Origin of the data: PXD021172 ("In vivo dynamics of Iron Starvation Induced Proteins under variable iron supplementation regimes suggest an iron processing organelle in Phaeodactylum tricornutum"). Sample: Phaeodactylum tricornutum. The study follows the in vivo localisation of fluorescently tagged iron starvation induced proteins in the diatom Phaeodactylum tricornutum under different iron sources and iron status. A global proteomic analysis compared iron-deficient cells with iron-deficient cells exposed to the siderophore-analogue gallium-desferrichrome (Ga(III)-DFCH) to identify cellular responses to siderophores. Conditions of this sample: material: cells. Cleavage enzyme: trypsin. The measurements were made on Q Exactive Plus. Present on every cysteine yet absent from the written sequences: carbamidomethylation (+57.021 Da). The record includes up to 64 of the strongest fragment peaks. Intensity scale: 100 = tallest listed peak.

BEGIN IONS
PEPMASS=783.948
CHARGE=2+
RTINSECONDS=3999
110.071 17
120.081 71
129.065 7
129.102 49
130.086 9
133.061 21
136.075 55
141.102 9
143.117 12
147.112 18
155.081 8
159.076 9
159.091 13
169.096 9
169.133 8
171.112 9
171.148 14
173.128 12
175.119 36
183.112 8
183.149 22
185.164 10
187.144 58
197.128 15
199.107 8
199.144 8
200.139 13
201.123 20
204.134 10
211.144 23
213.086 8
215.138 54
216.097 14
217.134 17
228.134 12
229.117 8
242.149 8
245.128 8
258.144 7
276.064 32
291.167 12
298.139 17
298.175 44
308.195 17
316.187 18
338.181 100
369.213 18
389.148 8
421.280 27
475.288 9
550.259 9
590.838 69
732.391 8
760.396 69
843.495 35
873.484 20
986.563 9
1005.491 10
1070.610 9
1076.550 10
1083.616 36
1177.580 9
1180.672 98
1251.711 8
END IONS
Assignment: TLTAPPILPLPDYR
Estimated confidence: 0.99
Modified residues: none | Formula: C74H119N17O20 | Calculated mass: 1565.8817 Da | Intensity explained: 59% | Backbone bonds with an ion: 10 of 13 | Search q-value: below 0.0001 | Protein: Uncharacterized protein (PTTT1_LOCUS55612, A0A8J9THA9) | Species: Phaeodactylum tricornutum | Measured neutral mass: 1565.881 Da
Peaks accounted for: 338.181 (y2+); 1180.672 (y10+); 760.396 (y6+); 590.838 (y10++); 187.144 (a2+); 136.075 (immonium Y); 215.138 (b2+); 298.175 (b3-H2O+); 1083.616 (y9+); 175.119 (y1+); 421.280 (PPIL internal); 211.144 (PI internal); 183.149 (PI-CO internal); 873.484 (y7+); 369.213 (b4-H2O+); 316.187 (b3+); 308.195 (PPI internal); 197.128 (b2-H2O+); 141.102 (AP-CO internal); 986.563 (y8+); 169.096 (AP internal); 550.259 (y4+); 1251.711 (y11+); 213.086 (PD internal)